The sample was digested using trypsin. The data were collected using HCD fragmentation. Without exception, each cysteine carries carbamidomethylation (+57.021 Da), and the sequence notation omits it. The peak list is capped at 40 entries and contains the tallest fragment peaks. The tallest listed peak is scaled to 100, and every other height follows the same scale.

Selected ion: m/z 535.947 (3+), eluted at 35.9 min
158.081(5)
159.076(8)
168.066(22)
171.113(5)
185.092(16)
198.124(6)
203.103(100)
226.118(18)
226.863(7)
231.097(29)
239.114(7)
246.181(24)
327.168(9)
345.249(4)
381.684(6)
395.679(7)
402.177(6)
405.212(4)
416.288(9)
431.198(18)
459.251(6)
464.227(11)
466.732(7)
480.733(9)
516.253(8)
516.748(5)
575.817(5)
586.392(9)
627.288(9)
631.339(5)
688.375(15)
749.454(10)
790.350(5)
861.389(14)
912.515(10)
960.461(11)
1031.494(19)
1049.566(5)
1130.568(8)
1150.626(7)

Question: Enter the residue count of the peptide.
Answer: Residues: 14.

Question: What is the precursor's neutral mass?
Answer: With 1.00728 as the proton mass, (m/z − 1.00728) × 3 = 1604.819 Da.

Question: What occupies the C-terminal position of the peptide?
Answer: Lysine, symbol K.

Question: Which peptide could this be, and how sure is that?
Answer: TEPQTHYYAVAVVK (secure, 99%)

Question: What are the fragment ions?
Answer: 203.103 [a2]; 231.097 [b2]; 246.181 [y2]; 226.118 [int PQ]; 688.375 [y12^2+]; 464.227 [int PQTH]; 749.454 [y7]; 912.515 [y8]; 627.288 [int PQTHY]; 416.288 [y4]; 327.168 [int PQT]; 586.392 [y6]; 239.114 [int TH]; 1150.626 [y10]; 459.251 [y12^3+]; 402.177 [int THY]; 198.124 [int PQ-CO]; 171.113 [int AV]; 790.350 [int PQTHYY]; 575.817 [y10^2+]; 345.249 [y3]; 405.212 [int YAVA]